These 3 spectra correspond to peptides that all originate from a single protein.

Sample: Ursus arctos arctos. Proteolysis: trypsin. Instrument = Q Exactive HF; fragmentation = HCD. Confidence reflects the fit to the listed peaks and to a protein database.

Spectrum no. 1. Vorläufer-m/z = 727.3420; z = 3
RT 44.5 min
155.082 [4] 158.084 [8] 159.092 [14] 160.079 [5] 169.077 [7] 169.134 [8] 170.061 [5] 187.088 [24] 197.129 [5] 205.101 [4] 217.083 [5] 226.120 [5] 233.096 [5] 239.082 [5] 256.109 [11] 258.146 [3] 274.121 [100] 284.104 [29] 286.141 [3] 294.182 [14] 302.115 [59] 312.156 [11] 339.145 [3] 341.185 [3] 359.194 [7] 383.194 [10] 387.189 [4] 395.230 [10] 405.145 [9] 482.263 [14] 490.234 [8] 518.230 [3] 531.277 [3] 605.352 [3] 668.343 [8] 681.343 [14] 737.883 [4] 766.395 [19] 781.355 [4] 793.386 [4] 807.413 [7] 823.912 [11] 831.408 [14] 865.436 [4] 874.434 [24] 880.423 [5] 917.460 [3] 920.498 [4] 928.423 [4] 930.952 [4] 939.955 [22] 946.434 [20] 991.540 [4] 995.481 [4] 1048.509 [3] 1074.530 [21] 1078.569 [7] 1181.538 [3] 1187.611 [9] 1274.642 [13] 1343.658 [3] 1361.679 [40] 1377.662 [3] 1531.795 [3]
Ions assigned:
294.182 → y2 +FK
395.230 → y3 +T
482.263 → y4 +S
668.343 → y5 +W
831.408 → y6 +Y
946.434 → y7 +D
1074.530 → y8 +K
1187.611 → y9 +L
1274.642 → y10 +S
1361.679 → y11 +S
681.343 → y11 2+
737.883 → y12 2+ +I
1531.795 → y13 +G
766.395 → y13 2+
823.912 → y14 2+ +D
874.434 → y15 2+ +T
939.955 → y16 2+ +M
302.115 → b2 +DW
928.423 → y7-H2O
1343.658 → y11-H2O
865.436 → y15-H2O 2+
930.952 → y16-H2O 2+
284.104 → b2-H2O
274.121 → a2
205.101 → internal-MT-CO
217.083 → internal-TD
233.096 → internal-MT
258.146 → internal-GIS
286.141 → internal-DGI
387.189 → internal-TDGI
405.145 → internal-MTDG
159.092 → imm W
Possible identities:
1) DWMTDGISSLKDYWSTFK (secure)

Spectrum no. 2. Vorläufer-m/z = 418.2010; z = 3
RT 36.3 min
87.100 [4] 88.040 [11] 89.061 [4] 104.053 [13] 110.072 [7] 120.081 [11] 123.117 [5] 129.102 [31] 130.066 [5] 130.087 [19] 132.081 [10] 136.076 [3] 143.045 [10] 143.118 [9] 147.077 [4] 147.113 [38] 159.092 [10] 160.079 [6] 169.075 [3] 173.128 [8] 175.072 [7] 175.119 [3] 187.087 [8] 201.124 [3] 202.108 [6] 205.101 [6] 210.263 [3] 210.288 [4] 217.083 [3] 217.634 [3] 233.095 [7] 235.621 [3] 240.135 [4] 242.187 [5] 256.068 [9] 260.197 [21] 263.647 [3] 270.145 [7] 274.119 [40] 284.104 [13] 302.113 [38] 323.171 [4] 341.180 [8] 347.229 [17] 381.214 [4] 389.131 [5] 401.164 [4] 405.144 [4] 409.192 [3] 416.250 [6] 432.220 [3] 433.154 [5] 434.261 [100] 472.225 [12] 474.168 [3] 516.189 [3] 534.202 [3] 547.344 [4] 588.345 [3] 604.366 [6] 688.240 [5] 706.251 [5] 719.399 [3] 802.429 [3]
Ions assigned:
147.113 → y1 +K
260.197 → y2 +L
347.229 → y3 +S
434.261 → y4 +S
217.634 → y4 2+
547.344 → y5 +I
604.366 → y6 +G
719.399 → y7 +D
302.113 → b2 +DW
433.154 → b3 +M
534.202 → b4 +T
706.251 → b6 +DG
129.102 → y1-H2O
130.087 → y1-NH3
242.187 → y2-H2O
416.250 → y4-H2O
802.429 → y8-H2O
284.104 → b2-H2O
516.189 → b4-H2O
688.240 → b6-H2O
88.040 → a1
274.119 → a2
147.077 → internal-SS-CO
173.128 → internal-IS-CO
175.072 → internal-SS
201.124 → internal-IS
205.101 → internal-MT-CO
217.083 → internal-TD
233.095 → internal-MT
405.144 → internal-MTDG
104.053 → imm M
159.092 → imm W
Possible identities:
1) DWMTDGISSLK (secure)

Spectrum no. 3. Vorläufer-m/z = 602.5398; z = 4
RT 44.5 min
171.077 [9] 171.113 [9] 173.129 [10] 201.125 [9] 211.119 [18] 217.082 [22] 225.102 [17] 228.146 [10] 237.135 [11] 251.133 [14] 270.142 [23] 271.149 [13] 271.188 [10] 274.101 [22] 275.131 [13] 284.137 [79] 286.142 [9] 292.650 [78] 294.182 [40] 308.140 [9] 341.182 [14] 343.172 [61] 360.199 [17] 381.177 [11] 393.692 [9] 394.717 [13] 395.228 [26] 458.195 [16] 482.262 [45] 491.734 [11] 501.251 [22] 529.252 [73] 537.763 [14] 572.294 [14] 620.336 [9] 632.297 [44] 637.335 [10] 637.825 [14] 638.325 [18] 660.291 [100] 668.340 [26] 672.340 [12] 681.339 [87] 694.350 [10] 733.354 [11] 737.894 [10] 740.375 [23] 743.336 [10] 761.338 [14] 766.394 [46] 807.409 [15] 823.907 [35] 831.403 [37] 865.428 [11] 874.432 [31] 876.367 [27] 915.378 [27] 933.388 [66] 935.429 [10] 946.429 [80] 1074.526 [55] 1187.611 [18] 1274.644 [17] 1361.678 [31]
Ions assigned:
294.182 → y2 +FK
395.228 → y3 +T
482.262 → y4 +S
668.340 → y5 +W
831.403 → y6 +Y
946.429 → y7 +D
1074.526 → y8 +K
537.763 → y8 2+
1187.611 → y9 +L
1274.644 → y10 +S
637.825 → y10 2+
1361.678 → y11 +S
681.339 → y11 2+
766.394 → y13 2+ +GI
823.907 → y14 2+ +D
874.432 → y15 2+ +T
228.146 → b2 +AR
343.172 → b3 +D
529.252 → b4 +W
660.291 → b5 +M
761.338 → b6 +T
381.177 → b6 2+
876.367 → b7 +D
933.388 → b8 +G
672.340 → y11-H2O 2+
865.428 → y15-H2O 2+
211.119 → b2-NH3
743.336 → b6-H2O
915.378 → b8-H2O
458.195 → b8-H2O 2+
632.297 → a5
171.113 → internal-GI
173.129 → internal-IS-CO
201.125 → internal-IS
217.082 → internal-TD
274.101 → internal-TDG
286.142 → internal-DGI
638.325 → y10 2+ isotope
Possible identities:
1) ARDWMTDGISSLKDYWSTFK (secure)

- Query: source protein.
  Apolipoprotein C-III (APOC3, A0A452S109, Ursus americanus).

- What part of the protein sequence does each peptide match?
  ARDWMTDGISSLKDYWSTFK (59-78), DWMTDGISSLK (61-71), DWMTDGISSLKDYWSTFK (61-78).

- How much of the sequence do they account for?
  Coverage by residue: 20 of 100 (20%).